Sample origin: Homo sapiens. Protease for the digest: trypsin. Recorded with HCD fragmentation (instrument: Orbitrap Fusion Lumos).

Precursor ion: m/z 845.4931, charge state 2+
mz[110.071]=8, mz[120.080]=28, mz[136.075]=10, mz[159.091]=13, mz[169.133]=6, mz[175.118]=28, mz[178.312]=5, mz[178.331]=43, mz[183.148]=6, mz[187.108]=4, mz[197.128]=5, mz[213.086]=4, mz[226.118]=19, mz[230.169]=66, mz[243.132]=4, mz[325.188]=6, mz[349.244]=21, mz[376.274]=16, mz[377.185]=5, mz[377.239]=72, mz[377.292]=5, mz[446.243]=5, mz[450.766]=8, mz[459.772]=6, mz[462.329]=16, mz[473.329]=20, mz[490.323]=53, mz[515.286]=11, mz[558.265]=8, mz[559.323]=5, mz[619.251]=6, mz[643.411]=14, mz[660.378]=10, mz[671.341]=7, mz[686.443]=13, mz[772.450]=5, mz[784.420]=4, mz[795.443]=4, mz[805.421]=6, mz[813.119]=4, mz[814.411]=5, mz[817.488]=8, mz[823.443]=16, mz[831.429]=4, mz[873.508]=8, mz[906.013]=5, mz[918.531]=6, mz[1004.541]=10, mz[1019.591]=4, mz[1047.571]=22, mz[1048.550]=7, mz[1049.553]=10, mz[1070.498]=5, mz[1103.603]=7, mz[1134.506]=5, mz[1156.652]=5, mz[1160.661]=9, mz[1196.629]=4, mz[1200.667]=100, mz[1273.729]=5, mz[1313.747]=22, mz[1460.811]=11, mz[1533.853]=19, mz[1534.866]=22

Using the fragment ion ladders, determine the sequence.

The precursor is at m/z 845.4931, its charge is 2+, and its neutral mass is 1688.972 Da.

y ions, from the C-terminus, starting at water plus a proton (19.018):
y1 175.118: +156.100 = R
y? 643.411: +468.293 = an unresolved gap
y? 772.450: +129.039 = E
y? 873.508: +101.058 = T
y? 1004.541: +131.033 = M
y? 1103.603: +99.062 = V
y? 1200.667: +97.064 = P
y? 1313.747: +113.080 = L/I
Step from the last y ion to MH+: 376.23 = F with the terminal +229.16

b ladder as read from the N-terminus, with a proton (1.007) as the base:
b1 377.239: +376.232 = F with the terminal +229.16
b2 490.323: +113.084 = L/I
b4 686.443: +196.120 = a gap that could be P + V
b5 817.488: +131.045 = M
b6 918.531: +101.043 = T
b7 1047.571: +129.040 = E
b8 1160.661: +113.090 = L/I
b9 1273.729: +113.068 = L/I
What remains between the final b ion and the whole peptide (MH+, less water)? 398.24 = an unresolved gap

Between the cleavages of b 1273.729 and y 175.118, by the precursor mass: 242.14 = a gap that could be E + L/I

Combined: [+229.1629]-FLPVMTELL(242.14 Da)R. These steps give only the mass of each gap. L = Leu or Ile.

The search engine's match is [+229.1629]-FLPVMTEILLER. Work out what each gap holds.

The gap of 242.14 is LE, calculated 242.127.
Peptide mass: 1688.974 Da (calculated).

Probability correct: 99%
Explained peaks: {"y1": 175.118, "y5": 643.411, "y6": 772.450, "y7": 873.508, "y8": 1004.541, "y9": 1103.603, "y10": 1200.667, "y11": 1313.747, "b1": 377.239, "b2": 490.323, "b4": 686.443, "b5": 817.488, "b6": 918.531, "b7": 1047.571, "b8": 1160.661, "b9": 1273.729, "a1": 349.244, "a2": 462.329, "internal-PV-CO": 169.133, "internal-PV": 197.128, "internal-EI": 243.132, "internal-PVMTEI": 671.341, "imm(F)": 120.080, "tag ion": 230.169}